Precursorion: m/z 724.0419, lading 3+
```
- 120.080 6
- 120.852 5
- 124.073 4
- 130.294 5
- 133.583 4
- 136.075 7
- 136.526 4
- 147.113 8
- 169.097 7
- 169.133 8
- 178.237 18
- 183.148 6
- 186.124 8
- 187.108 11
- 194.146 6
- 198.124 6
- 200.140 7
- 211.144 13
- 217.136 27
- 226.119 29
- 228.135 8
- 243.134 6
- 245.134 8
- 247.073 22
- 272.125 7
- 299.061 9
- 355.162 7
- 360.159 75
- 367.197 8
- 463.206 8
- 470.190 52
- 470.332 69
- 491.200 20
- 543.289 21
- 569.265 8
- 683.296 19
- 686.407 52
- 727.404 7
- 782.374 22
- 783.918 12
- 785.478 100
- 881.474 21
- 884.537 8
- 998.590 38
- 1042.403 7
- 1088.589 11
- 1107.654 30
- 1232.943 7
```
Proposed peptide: LMDMIPQEDVNVVSEPLIK, 0.99
Formula: C95H160N22O31S2 | Monoisotopic mass: 2169.1061 Da | Error: -1.0 ppm | Cleavages seen: 10 of 18 | Protein match: EH domain-containing protein 3 (LOC113499725, A0A7E5W7A8) | Position in protein: 390-408 | Protein's organism: Trichoplusia ni
Interpreted peaks:
  147.113 y1
  169.097 internal VS-18
  183.148 internal IP-28
  187.108 internal VS
  198.124 internal PQ-28
  211.144 internal IP
  217.136 a2
  226.119 internal PQ
  245.134 b2
  247.073 internal MD
  355.162 internal PQE
  360.159 b3
  463.206 a4
  470.190 internal PQED
  470.332 y4
  491.200 b4
  683.296 internal PQEDVN
  686.407 y6
  783.918 y14^2+
  785.478 y7
  884.537 y8
  998.590 y9

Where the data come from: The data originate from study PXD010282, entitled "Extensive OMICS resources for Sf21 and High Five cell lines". Species listed for the study: Spodoptera frugiperda and Trichoplusia ni. Recorded for this sample: strain: High Five; material: cells; extract: tryptic peptides, high pH reversed-phase prefractionated; method: MaxQuant Andromeda peak list, HCD FTMS. Cleaved with trypsin. Fragments with a clear isotope pattern were recalculated as singly charged ions.